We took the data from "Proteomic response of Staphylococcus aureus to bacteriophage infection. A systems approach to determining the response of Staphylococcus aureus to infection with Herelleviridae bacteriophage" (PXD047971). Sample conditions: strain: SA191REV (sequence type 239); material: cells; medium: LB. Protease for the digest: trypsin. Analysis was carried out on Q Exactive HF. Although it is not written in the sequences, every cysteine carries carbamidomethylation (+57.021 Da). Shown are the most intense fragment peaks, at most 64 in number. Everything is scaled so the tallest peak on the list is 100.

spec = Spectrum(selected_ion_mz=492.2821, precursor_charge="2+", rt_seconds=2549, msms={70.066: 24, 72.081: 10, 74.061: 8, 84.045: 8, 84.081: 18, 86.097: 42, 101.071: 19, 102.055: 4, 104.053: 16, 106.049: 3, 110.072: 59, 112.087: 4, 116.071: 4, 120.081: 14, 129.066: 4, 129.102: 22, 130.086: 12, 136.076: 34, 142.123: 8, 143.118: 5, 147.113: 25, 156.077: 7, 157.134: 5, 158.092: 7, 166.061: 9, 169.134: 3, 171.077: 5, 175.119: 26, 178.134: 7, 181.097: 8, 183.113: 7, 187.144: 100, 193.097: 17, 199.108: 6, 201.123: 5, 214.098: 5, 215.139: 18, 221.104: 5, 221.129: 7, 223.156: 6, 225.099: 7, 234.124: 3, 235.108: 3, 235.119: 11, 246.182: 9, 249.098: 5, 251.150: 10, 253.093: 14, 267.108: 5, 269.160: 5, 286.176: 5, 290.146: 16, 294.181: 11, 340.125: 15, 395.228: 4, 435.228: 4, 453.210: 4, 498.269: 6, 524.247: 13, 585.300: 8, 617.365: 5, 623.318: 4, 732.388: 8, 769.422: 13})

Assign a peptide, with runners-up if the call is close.
TIALSHDVK (very strong)

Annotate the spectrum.
mz,ion
72.081,immonium V
74.061,a1
84.081,immonium K-NH3
86.097,immonium L/I
110.072,immonium H
129.102,y1-H2O
130.086,y1-NH3
147.113,y1
183.113,int. LS-H2O
187.144,a2
201.123,int. LS
215.139,b2
225.099,int. SH
246.182,y2
253.093,int. HD
286.176,b3
340.125,int. SHD
453.210,int. LSHD
498.269,y4
585.300,y5
769.422,y7